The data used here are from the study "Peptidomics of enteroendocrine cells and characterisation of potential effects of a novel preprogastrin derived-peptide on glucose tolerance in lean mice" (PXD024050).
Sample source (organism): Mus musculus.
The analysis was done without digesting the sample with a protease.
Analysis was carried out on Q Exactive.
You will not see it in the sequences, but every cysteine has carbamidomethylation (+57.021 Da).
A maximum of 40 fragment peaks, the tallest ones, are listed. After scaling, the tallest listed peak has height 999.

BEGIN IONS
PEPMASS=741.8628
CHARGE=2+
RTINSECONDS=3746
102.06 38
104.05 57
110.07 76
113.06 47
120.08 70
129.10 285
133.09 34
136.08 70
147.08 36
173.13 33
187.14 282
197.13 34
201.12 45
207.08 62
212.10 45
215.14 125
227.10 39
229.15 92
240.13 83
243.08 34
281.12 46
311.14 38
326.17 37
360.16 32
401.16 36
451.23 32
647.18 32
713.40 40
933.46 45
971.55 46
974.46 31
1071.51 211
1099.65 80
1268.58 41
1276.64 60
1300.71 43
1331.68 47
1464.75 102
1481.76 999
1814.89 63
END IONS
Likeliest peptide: TIEKFEKEAAEMG
Reliability: 60%
What each peak is: imm. E = 102.06; imm. M = 104.05; imm. F = 120.08; a2 = 187.14; b2-18 = 197.13; y2 = 207.08; b2 = 215.14; b3-18 = 326.17; internal EAAE = 401.16; y11 = 1268.58; b11 = 1276.64